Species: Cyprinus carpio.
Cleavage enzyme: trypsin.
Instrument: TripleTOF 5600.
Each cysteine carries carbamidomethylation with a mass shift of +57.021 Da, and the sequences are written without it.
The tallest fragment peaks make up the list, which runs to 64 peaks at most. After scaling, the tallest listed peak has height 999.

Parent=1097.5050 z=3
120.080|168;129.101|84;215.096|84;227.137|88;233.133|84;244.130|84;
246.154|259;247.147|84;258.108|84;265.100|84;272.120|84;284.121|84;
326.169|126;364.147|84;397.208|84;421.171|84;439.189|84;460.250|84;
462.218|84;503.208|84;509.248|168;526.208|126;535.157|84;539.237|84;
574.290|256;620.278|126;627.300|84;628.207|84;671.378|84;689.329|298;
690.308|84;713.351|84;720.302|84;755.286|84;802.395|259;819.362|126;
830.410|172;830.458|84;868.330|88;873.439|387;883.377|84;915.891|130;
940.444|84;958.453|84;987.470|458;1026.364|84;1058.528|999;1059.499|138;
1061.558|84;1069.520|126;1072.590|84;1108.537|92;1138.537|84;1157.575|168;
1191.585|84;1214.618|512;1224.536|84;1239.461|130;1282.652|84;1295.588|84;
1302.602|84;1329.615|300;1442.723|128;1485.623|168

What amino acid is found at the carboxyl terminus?
R, that is, arginine.

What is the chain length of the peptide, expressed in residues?
Length: 30 residues.

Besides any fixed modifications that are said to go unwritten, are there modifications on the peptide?
No, none.

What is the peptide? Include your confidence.
VGTDTEKVYDDDFFESLDGVANALDNVDAR (99%)

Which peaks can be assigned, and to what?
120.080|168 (imm F);129.101|84 (a(2));215.096|84 (none);227.137|88 (none);233.133|84 (none);244.130|84 (none);
246.154|259 (y(2));247.147|84 (none);258.108|84 (none);265.100|84 (none);272.120|84 (DGV internal);284.121|84 (none);
326.169|126 (none);364.147|84 (FES internal);397.208|84 (none);421.171|84 (none);439.189|84 (none);460.250|84 (y(4));
462.218|84 (none);503.208|84 (none);509.248|168 (none);526.208|126 (none);535.157|84 (none);539.237|84 (none);
574.290|256 (y(5));620.278|126 (none);627.300|84 (none);628.207|84 (none);671.378|84 (none);689.329|298 (y(6));
690.308|84 (none);713.351|84 (b(7)-H2O);720.302|84 (none);755.286|84 (none);802.395|259 (y(7));819.362|126 (none);
830.410|172 (b(8));830.458|84 (none);868.330|88 (none);873.439|387 (y(8));883.377|84 (none);915.891|130 (b(16)-H2O++);
940.444|84 (none);958.453|84 (none);987.470|458 (y(9));1026.364|84 (none);1058.528|999 (y(10));1059.499|138 (none);
1061.558|84 (none);1069.520|126 (none);1072.590|84 (none);1108.537|92 (b(10));1138.537|84 (none);1157.575|168 (y(11));
1191.585|84 (none);1214.618|512 (y(12));1224.536|84 (none);1239.461|130 (none);1282.652|84 (none);1295.588|84 (none);
1302.602|84 (none);1329.615|300 (y(13));1442.723|128 (y(14));1485.623|168 (b(13))